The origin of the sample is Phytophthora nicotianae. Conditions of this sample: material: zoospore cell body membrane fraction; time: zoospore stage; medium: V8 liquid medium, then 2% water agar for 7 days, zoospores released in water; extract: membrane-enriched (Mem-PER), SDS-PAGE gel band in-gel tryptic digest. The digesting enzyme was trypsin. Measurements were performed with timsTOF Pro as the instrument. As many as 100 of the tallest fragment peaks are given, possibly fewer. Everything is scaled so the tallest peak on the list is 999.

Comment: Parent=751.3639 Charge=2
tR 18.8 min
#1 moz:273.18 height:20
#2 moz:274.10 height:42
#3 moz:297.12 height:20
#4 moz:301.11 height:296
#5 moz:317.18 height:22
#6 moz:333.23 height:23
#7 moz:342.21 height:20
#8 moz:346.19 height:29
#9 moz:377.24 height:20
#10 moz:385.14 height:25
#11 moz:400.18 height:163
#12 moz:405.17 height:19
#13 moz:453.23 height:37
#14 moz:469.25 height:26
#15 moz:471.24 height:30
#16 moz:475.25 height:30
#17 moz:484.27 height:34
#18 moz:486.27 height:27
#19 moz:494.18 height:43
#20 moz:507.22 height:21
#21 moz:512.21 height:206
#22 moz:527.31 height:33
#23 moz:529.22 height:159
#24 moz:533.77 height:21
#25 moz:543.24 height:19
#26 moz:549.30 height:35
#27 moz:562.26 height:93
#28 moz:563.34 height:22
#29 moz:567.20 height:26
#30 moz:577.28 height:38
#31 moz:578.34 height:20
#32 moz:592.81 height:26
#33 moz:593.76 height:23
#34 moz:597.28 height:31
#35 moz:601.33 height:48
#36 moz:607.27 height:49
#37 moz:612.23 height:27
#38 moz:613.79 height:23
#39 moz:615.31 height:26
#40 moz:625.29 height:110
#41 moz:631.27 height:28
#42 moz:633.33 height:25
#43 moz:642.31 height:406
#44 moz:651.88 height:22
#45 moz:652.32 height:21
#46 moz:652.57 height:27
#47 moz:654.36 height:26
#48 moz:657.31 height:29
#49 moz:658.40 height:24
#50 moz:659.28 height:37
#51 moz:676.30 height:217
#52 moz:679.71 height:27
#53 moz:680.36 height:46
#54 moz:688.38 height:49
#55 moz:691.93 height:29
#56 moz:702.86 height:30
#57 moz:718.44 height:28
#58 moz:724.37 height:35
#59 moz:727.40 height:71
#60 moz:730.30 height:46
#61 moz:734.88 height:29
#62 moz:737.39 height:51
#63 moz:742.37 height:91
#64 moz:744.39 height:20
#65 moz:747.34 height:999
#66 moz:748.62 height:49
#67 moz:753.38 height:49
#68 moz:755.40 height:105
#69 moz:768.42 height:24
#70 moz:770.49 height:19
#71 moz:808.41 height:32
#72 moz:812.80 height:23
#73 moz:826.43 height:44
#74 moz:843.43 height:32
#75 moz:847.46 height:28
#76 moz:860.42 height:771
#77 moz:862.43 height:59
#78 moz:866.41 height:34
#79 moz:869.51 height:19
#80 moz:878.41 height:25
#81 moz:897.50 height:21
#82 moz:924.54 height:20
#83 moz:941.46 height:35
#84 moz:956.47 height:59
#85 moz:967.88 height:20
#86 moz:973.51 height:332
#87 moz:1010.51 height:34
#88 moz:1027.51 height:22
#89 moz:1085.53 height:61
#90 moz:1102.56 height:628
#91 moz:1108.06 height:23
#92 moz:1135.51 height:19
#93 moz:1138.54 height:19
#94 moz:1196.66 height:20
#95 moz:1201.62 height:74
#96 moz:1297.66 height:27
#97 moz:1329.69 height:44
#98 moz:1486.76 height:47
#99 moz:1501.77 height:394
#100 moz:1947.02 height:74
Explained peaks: [(274.10, "internal SEG"), (301.11, "b3"), (400.18, "b4"), (529.22, "b5"), (562.26, "y5"), (642.31, "b6"), (659.28, "y6-NH3"), (676.30, "y6"), (737.39, "b7-H2O"), (747.34, "y7"), (808.41, "b8-H2O"), (826.43, "b8"), (860.42, "y8"), (973.51, "y9"), (1027.51, "b10"), (1085.53, "y10-NH3"), (1102.56, "y10"), (1138.54, "b11-H2O"), (1201.62, "y11")]
Candidates: {"DGQVEIIANSEGNR": 0.99}
Formula: C60H100N20O25; Monoisotopic mass: 1500.7168 Da; Bond coverage: 8 of 13; Neutral mass: 1500.713 Da; Stretches of unproven order: D1-Q3, E11-R14